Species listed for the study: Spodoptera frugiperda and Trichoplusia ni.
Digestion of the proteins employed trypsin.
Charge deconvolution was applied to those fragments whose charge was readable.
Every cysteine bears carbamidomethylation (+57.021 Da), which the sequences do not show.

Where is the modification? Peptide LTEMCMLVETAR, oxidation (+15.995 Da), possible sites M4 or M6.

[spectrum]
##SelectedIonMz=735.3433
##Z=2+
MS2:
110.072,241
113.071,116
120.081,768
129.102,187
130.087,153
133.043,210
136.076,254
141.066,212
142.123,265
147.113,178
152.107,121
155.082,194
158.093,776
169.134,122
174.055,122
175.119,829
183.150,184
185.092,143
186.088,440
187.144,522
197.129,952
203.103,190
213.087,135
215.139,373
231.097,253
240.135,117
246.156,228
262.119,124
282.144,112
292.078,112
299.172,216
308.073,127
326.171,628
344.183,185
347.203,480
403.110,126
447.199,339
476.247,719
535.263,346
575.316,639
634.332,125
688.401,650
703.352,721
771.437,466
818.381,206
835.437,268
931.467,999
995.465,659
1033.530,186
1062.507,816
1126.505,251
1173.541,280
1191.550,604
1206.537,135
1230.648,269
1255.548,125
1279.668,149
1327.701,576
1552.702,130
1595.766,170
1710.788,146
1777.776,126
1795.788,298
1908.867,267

The observation of y7 at 835.437 and y8 at 995.465 is consistent with M6 and inconsistent with M4. The site is M6: LTEMCM(ox)LVETAR.

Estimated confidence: near certain
Ions assigned:
133.04  imm. C(cam)
158.09  y1-NH3
175.12  y1
187.14  a2
197.13  b2-H2O
215.14  b2
246.16  y2
326.17  b3-H2O
344.18  b3
347.20  y3
476.25  y4
575.32  y5
688.40  y6
771.44  y7-CH4SO
835.44  y7
931.47  y8-CH4SO
995.47  y8
1062.51  y9-CH4SO
1126.51  y9
1191.55  y10-CH4SO
1255.55  y10